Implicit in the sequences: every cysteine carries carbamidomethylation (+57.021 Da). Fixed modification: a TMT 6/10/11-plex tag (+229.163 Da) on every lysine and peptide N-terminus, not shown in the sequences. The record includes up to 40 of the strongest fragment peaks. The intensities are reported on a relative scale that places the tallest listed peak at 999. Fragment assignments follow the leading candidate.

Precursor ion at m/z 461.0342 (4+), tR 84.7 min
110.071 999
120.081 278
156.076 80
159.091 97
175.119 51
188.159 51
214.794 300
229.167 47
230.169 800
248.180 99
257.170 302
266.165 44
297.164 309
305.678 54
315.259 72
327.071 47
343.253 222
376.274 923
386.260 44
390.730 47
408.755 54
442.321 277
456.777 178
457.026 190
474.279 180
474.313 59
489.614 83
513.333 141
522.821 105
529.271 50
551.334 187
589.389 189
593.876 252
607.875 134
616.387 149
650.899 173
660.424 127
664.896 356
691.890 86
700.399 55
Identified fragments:
376.274	y1
513.333	y2
257.170	y2²⁺
700.399	y10²⁺
343.253	b1
442.321	b2
589.389	b3
660.424	b4
522.821	b7²⁺
551.334	b8²⁺
607.875	b9²⁺
664.896	b10²⁺
305.678	y3-NH3²⁺
390.730	y5-NH3²⁺
691.890	y10-NH3²⁺
315.259	a1
456.777	parent-NH3⁴⁺
110.071	imm(H)
120.081	imm(F)
230.169	intact tag
457.026	parent-NH3⁴⁺ 13C
Rank 1: LVFAIRDGLNHK
How sure: 0.99
Runners-up: none
Chemical formula: C79[13C]8H143N21[15N]2O20
Theoretical neutral mass: 1840.1089 Da
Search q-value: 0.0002
Neutral mass: 1840.108 Da
Residues whose order the peaks leave open: I5-D7

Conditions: The digestion used trypsin.